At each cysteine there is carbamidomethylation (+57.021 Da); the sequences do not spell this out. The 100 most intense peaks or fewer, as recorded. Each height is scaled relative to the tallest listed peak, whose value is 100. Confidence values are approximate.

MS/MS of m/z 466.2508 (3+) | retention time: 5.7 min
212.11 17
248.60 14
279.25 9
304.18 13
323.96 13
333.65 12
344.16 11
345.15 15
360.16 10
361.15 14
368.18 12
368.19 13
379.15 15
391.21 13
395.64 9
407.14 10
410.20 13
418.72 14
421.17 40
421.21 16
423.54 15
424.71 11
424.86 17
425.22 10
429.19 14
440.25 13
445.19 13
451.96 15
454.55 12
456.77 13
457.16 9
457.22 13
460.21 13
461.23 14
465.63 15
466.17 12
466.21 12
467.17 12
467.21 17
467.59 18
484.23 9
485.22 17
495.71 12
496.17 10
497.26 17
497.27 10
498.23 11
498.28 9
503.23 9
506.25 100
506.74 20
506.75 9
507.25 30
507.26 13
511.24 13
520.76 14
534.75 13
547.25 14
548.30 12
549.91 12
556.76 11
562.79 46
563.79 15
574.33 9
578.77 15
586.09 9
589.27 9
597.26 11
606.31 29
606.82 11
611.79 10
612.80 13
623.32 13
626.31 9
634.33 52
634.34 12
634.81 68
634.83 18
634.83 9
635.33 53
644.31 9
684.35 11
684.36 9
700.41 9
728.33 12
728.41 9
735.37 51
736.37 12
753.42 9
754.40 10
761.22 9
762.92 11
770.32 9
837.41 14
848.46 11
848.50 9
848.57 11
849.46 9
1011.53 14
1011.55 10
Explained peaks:
506.25,y8^2
634.81,y11^2
634.33,y5
735.37,y6
562.79,y9^2
606.31,y10^2
497.26,y4
424.86,y7^2
1011.53,y8
440.25,y3
736.37,y6 iso1
368.18,y6^2 or b5-H2O
848.46,y7
611.79,b12^2
Proposed peptide: GAGSIYITHGHKR [99%]
PTMs: none; Elemental formula: C61H97N21O17; Theoretical neutral mass: 1395.7371 Da; Backbone bonds with an ion: 10 of 12; Neutral mass: 1395.731 Da; Order not fixed by the main ion series: G1-A2, H11-K12

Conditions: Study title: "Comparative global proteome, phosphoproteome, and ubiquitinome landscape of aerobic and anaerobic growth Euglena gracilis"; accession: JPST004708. The specimen is from Euglena gracilis. Experimental condition: strain: NIES-48; material: cells; treatment: aerobic; medium: nitrogen-free modified Cramer-Myers medium pH 3.5; extract: K-epsilon-GG ubiquitin remnant peptide enrichment; method: timsTOF HT, 60 min gradient, DDA. Protease for the digest: trypsin. Low-resolution MS/MS; allow 0.5 m/z on fragment masses.